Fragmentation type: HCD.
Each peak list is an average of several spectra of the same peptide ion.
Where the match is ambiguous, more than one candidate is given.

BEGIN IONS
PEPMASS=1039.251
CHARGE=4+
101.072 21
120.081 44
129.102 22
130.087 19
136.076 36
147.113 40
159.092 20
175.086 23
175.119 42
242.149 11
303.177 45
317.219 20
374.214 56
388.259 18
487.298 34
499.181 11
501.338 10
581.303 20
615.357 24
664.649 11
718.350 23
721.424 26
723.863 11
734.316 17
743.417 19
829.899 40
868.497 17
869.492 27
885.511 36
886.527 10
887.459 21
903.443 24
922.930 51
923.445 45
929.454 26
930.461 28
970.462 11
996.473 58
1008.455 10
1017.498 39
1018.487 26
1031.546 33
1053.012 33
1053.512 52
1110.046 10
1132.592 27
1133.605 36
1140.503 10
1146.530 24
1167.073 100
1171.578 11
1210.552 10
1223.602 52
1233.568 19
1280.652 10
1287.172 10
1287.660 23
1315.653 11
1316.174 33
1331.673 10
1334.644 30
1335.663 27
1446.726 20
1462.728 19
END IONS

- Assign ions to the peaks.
  175.119	y1
303.177	y2
374.214	y3
487.298	y4
615.357	y5
743.417	y6
903.443	y7
1017.498	y8
1146.530	y9
1233.568	y10
829.899	b15^2
922.930	b16^2
996.473	b17^2
664.649	b17^3
1053.012	b18^2
1167.073	b20^2
1223.602	b21^2
887.459	b23^3
242.149	int(QL)
101.072	imm(Q)
120.081	imm(F)
159.092	imm(W)
923.445	b16^2 iso1
1018.487	y8 iso1
1053.512	b18^2 iso1

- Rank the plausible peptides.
  Q[-17.0265]VASHINEETGRQPQWFILDLLTC[+57.0215]TSENC[+57.0215]QQLAQR - 99%

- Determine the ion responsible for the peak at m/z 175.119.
  Peak at m/z 175.119, assigned y1: the last residue (R), charge 1+.

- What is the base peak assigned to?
  At m/z 1167.073 the ion is b20^2, which denotes the first 20 residues (QVASHINEETGRQPQWFILD), charge 2+.

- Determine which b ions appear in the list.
  b15, b16, b17, b18, b20, b21 and b23.

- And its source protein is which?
  Uncharacterized oxidoreductase YciK (yciK, P31808), residues 51 to 85.